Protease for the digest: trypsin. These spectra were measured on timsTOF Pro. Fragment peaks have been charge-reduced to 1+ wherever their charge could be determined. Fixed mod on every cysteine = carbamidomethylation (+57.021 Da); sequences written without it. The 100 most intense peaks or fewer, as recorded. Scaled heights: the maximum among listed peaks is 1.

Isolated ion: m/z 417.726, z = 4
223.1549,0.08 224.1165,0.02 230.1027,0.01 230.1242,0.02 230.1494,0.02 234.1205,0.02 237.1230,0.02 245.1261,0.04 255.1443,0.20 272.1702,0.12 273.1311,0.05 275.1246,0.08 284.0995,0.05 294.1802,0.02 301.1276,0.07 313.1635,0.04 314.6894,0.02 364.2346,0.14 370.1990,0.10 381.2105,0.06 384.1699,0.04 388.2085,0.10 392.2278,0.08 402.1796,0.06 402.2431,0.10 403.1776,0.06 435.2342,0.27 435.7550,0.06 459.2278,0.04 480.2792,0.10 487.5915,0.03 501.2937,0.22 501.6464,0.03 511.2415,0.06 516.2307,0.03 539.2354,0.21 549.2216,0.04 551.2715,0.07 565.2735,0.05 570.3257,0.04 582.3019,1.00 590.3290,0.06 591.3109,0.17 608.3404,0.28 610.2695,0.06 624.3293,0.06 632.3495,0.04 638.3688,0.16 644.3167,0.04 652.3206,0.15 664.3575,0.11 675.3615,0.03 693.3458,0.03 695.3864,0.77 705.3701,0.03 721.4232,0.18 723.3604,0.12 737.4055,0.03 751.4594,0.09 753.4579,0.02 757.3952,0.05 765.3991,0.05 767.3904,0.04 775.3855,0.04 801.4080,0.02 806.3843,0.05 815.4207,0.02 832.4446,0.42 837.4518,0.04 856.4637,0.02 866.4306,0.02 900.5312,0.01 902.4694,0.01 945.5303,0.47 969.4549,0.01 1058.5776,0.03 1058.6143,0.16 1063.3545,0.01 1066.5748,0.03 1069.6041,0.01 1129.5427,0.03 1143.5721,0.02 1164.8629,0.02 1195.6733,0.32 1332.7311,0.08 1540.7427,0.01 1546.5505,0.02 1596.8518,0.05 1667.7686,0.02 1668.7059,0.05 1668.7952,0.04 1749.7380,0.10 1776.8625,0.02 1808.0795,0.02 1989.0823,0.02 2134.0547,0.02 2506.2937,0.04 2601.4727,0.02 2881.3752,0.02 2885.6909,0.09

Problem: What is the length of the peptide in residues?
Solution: 13 residues in total.

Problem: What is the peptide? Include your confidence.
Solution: ATYHHIIHLFYPR [99%]

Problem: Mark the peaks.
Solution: 272.17: y2 | 435.23: y3 | 582.30: y4 | 695.39: y5 | 832.44: y6 | 945.53: y7 | 1058.61: y8 | 1195.67: y9 | 1332.73: y10 | 1596.85: y12 | 610.27: b5 | 723.36: b6 | 255.14: y2-NH3 | 565.27: y4-NH3 | 815.42: y6-NH3 | 275.12: int. HH | 301.13: int. YH | 364.23: int. HII | 388.21: int. HHI | 402.18: int. TYH | 501.29: int. HHII | 539.24: int. TYHH | 551.27: int. YHHI